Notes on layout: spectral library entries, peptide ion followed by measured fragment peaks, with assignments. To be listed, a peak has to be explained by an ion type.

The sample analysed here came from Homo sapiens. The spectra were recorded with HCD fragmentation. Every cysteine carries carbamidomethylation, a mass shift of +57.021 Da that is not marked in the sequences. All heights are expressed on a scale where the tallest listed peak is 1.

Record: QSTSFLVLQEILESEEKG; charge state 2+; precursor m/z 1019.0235
m/z:101.071 | rel_int:0.24 | assignment:a1; m/z:120.081 | rel_int:0.73 | assignment:imm(F); m/z:188.103 | rel_int:0.25 | assignment:a2; m/z:198.087 | rel_int:0.31 | assignment:b2-H2O
m/z:199.072 | rel_int:0.17 | assignment:b2-NH3; m/z:216.097 | rel_int:0.52 | assignment:b2; m/z:235.108 | rel_int:0.22 | assignment:internal-SF; m/z:242.150 | rel_int:0.31 | assignment:internal-LQ
m/z:243.134 | rel_int:0.30 | assignment:internal-EI; m/z:258.108 | rel_int:0.57 | assignment:internal-QE; m/z:258.144 | rel_int:0.29 | assignment:internal-EK; m/z:299.135 | rel_int:0.25 | assignment:b3-H2O
m/z:315.166 | rel_int:0.25 | assignment:y3-H2O; m/z:317.146 | rel_int:0.23 | assignment:b3; m/z:333.177 | rel_int:0.56 | assignment:y3; m/z:348.192 | rel_int:0.28 | assignment:internal-SFL
m/z:371.192 | rel_int:0.63 | assignment:internal-LQE; m/z:386.167 | rel_int:0.35 | assignment:b4-H2O; m/z:387.151 | rel_int:0.37 | assignment:b4-NH3; m/z:444.210 | rel_int:0.19 | assignment:y4-H2O
m/z:449.240 | rel_int:0.16 | assignment:internal-TSFL; m/z:462.220 | rel_int:0.17 | assignment:y4; m/z:470.262 | rel_int:0.23 | assignment:internal-VLQE; m/z:484.277 | rel_int:0.55 | assignment:internal-LQEI
m/z:533.236 | rel_int:0.31 | assignment:b5-H2O; m/z:534.220 | rel_int:0.23 | assignment:b5-NH3; m/z:549.252 | rel_int:0.84 | assignment:y5; m/z:646.318 | rel_int:0.28 | assignment:b6-H2O
m/z:647.303 | rel_int:0.18 | assignment:b6-NH3; m/z:660.282 | rel_int:0.24 | assignment:y6-H2O; m/z:678.295 | rel_int:0.57 | assignment:y6; m/z:745.386 | rel_int:0.29 | assignment:b7-H2O
m/z:791.378 | rel_int:1.00 | assignment:y7; m/z:904.461 | rel_int:0.51 | assignment:y8; m/z:1033.503 | rel_int:0.45 | assignment:y9; m/z:1115.572 | rel_int:0.19 | assignment:b10-H2O
m/z:1161.556 | rel_int:0.27 | assignment:y10; m/z:1274.644 | rel_int:0.71 | assignment:y11; m/z:1373.722 | rel_int:0.33 | assignment:y12
Probability: 99%

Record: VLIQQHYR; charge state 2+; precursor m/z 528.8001
m/z:110.072 | rel_int:0.02 | assignment:imm(H); m/z:136.076 | rel_int:0.03 | assignment:imm(Y); m/z:175.119 | rel_int:0.13 | assignment:y1; m/z:185.164 | rel_int:0.57 | assignment:a2
m/z:213.159 | rel_int:0.55 | assignment:b2; m/z:242.149 | rel_int:0.12 | assignment:internal-IQ; m/z:326.243 | rel_int:0.04 | assignment:b3; m/z:338.181 | rel_int:0.21 | assignment:y2
m/z:357.670 | rel_int:0.22 | assignment:y5-NH3 2+; m/z:366.185 | rel_int:0.06 | assignment:y5 2+; m/z:422.724 | rel_int:0.60 | assignment:y6 2+; m/z:475.240 | rel_int:0.26 | assignment:y3
m/z:479.266 | rel_int:0.29 | assignment:y7 2+; m/z:603.299 | rel_int:0.45 | assignment:y4; m/z:714.333 | rel_int:0.15 | assignment:y5-NH3; m/z:719.419 | rel_int:0.03 | assignment:b6
m/z:731.357 | rel_int:0.92 | assignment:y5; m/z:827.421 | rel_int:0.05 | assignment:y6-NH3; m/z:844.440 | rel_int:1.00 | assignment:y6; m/z:957.526 | rel_int:0.11 | assignment:y7
Probability: 99%

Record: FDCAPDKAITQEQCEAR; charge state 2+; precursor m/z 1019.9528
m/z:120.081 | rel_int:0.33 | assignment:imm(F); m/z:133.043 | rel_int:0.28 | assignment:imm(C(cam)); m/z:175.119 | rel_int:0.31 | assignment:y1; m/z:204.080 | rel_int:0.05 | assignment:internal-CA-CO
m/z:213.086 | rel_int:0.07 | assignment:internal-PD; m/z:230.112 | rel_int:0.05 | assignment:internal-TQ; m/z:232.075 | rel_int:0.19 | assignment:internal-CA; m/z:244.129 | rel_int:0.06 | assignment:internal-DK
m/z:246.155 | rel_int:0.28 | assignment:y2; m/z:263.102 | rel_int:0.07 | assignment:b2; m/z:341.181 | rel_int:0.77 | assignment:internal-PDK; m/z:347.099 | rel_int:0.05 | assignment:internal-DCA
m/z:395.135 | rel_int:0.05 | assignment:a3; m/z:412.217 | rel_int:0.19 | assignment:internal-APDK; m/z:423.133 | rel_int:0.47 | assignment:b3; m/z:466.173 | rel_int:0.07 | assignment:a4
m/z:494.173 | rel_int:0.15 | assignment:b4; m/z:525.301 | rel_int:0.16 | assignment:internal-PDKAI; m/z:535.229 | rel_int:0.17 | assignment:y4; m/z:663.284 | rel_int:0.26 | assignment:y5
m/z:667.329 | rel_int:0.19 | assignment:y11 2+; m/z:773.369 | rel_int:0.90 | assignment:y13 2+; m/z:792.327 | rel_int:0.15 | assignment:y6; m/z:808.887 | rel_int:0.17 | assignment:y14 2+
m/z:834.335 | rel_int:0.05 | assignment:b7; m/z:880.381 | rel_int:0.06 | assignment:y15-NH3 2+; m/z:888.898 | rel_int:0.58 | assignment:y15 2+; m/z:905.380 | rel_int:0.32 | assignment:b8
m/z:920.383 | rel_int:0.25 | assignment:y7; m/z:946.429 | rel_int:0.07 | assignment:y16 2+; m/z:1010.951 | rel_int:0.16 | assignment:parent-H2O 2+; m/z:1011.450 | rel_int:0.29 | assignment:parent-NH3 2+
m/z:1134.524 | rel_int:0.66 | assignment:y9; m/z:1205.558 | rel_int:0.74 | assignment:y10; m/z:1333.645 | rel_int:0.27 | assignment:y11; m/z:1448.681 | rel_int:0.15 | assignment:y12
m/z:1545.733 | rel_int:1.00 | assignment:y13
Probability: 99%

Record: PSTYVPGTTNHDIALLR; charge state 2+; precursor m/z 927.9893
m/z:136.076 | rel_int:0.05 | assignment:imm(Y); m/z:167.082 | rel_int:0.04 | assignment:b2-H2O; m/z:175.119 | rel_int:0.05 | assignment:y1; m/z:185.092 | rel_int:0.04 | assignment:b2
m/z:237.124 | rel_int:0.02 | assignment:internal-TY-CO; m/z:265.118 | rel_int:0.06 | assignment:internal-TY; m/z:268.130 | rel_int:0.18 | assignment:b3-H2O; m/z:286.140 | rel_int:0.11 | assignment:b3
m/z:288.203 | rel_int:0.04 | assignment:y2; m/z:334.140 | rel_int:0.03 | assignment:internal-STY-H2O; m/z:352.151 | rel_int:0.02 | assignment:internal-STY; m/z:364.186 | rel_int:0.02 | assignment:internal-TYV
m/z:401.289 | rel_int:0.04 | assignment:y3; m/z:421.208 | rel_int:0.14 | assignment:a4; m/z:431.194 | rel_int:0.14 | assignment:b4-H2O; m/z:449.204 | rel_int:0.29 | assignment:b4
m/z:451.219 | rel_int:0.02 | assignment:internal-STYV; m/z:472.325 | rel_int:0.06 | assignment:y4; m/z:520.278 | rel_int:0.15 | assignment:a5; m/z:530.261 | rel_int:0.05 | assignment:b5-H2O
m/z:548.273 | rel_int:0.15 | assignment:b5; m/z:585.409 | rel_int:0.11 | assignment:y5; m/z:645.350 | rel_int:0.04 | assignment:y12-H2O 2+; m/z:654.358 | rel_int:0.28 | assignment:y12 2+
m/z:700.437 | rel_int:0.04 | assignment:y6; m/z:703.889 | rel_int:0.05 | assignment:y13 2+; m/z:951.534 | rel_int:0.03 | assignment:y8; m/z:1052.588 | rel_int:0.04 | assignment:y9
m/z:1153.629 | rel_int:0.02 | assignment:y10; m/z:1210.656 | rel_int:0.06 | assignment:y11; m/z:1289.708 | rel_int:0.04 | assignment:y12-H2O; m/z:1307.709 | rel_int:1.00 | assignment:y12
m/z:1406.780 | rel_int:0.06 | assignment:y13; m/z:1569.842 | rel_int:0.02 | assignment:y14
Probability: 99%